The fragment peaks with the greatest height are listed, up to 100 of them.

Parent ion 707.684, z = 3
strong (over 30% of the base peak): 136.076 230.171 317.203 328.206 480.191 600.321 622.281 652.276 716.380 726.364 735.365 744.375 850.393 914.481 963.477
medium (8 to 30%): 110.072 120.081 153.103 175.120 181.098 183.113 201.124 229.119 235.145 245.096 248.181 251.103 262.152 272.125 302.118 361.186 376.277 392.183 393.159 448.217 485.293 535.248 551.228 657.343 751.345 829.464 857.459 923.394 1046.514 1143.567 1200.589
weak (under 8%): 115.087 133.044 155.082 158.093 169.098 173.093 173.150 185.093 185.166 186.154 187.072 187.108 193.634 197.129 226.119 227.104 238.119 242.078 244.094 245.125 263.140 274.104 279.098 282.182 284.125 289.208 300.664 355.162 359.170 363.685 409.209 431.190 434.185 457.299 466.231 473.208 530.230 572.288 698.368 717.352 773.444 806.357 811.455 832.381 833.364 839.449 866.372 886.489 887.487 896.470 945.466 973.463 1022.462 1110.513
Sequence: (tmt)-SPAN(deam)GSLGPM(ox)LN(deam)LSSGESR - very strong, 99%
Modified residues: a TMT 6/10/11-plex tag on the N-terminus, deamidation on N4, oxidation on M10 and deamidation on N12 | Formula: C84[13C]4H146N23[15N]O34S | Calculated mass: 2120.0259 Da | Share of listed intensity explained: 60% | Source protein: ATP-binding cassette sub-family A member 2 (Abca2, P41234) | Protein positions: 1546-1564
Fragment matches:
155.082: int(GP)
158.093: y1-NH3
169.098: int(PA)
175.120: y1
183.113: int(SL-H2O)
187.072: int(AN(deam))
201.124: int(SL)
229.119: int(LN(deam))
230.171: cleaved tag
244.094: int(AN(deam)G)
245.096: int(PM(ox))
245.125: y2-NH3
262.152: y2
274.104: int(SGE)
284.125: int(PAN(deam))
289.208: a1
302.118: int(GPM(ox))
317.203: b1
431.190: y4-NH3
448.217: y4
457.299: a3
473.208: int(PM(ox)LN(deam))
485.293: b3
535.248: y5
600.321: b4
622.281: y6
657.343: b5
716.380: a6
717.352: y7-H2O
726.364: b6-H2O
735.365: y7
744.375: b6
829.464: a7
832.381: y8-H2O
833.364: y8-NH3
839.449: b7-H2O
850.393: y8
857.459: b7
886.489: a8
896.470: b8-H2O
914.481: b8
945.466: y9-H2O
963.477: y9
1046.514: y10-CH4SO
1110.513: y10
1143.567: y11-CH4SO
1200.589: y12-CH4SO

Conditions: Sampled organism(s): Mus musculus. Sample conditions: strain: C57BL/6J; material: pancreatic islets.